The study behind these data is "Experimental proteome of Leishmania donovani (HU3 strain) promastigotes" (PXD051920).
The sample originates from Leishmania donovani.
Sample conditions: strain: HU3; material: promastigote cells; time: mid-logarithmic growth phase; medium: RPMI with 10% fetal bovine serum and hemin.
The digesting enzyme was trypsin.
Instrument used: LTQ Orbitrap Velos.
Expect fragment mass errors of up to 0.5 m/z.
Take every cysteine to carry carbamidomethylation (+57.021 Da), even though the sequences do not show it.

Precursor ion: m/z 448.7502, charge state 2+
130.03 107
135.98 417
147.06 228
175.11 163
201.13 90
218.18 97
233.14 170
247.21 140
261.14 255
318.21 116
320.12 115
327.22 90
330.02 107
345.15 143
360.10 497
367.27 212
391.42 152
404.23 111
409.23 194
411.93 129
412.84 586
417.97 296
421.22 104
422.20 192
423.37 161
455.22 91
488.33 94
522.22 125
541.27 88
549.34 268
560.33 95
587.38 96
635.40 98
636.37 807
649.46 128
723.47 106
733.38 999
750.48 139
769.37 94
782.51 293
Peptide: YPNLYVK (0.99)
PTMs: none
Calculated mass: 895.4804 Da
Explained intensity: 40%
Observed mass: 895.486 Da
Labelled peaks:
130.03 107 y1-NH3
135.98 417 unassigned
147.06 228 y1
175.11 163 unassigned
201.13 90 unassigned
218.18 97 unassigned
233.14 170 a2
247.21 140 unassigned
261.14 255 b2
318.21 116 unassigned
320.12 115 unassigned
327.22 90 unassigned
330.02 107 unassigned
345.15 143 unassigned
360.10 497 unassigned
367.27 212 y6(2+)
391.42 152 unassigned
404.23 111 unassigned
409.23 194 y3
411.93 129 unassigned
412.84 586 unassigned
417.97 296 unassigned
421.22 104 unassigned
422.20 192 unassigned
423.37 161 unassigned
455.22 91 unassigned
488.33 94 b4
522.22 125 y4
541.27 88 unassigned
549.34 268 unassigned
560.33 95 unassigned
587.38 96 unassigned
635.40 98 unassigned
636.37 807 y5
649.46 128 unassigned
723.47 106 unassigned
733.38 999 y6
750.48 139 b6
769.37 94 unassigned
782.51 293 unassigned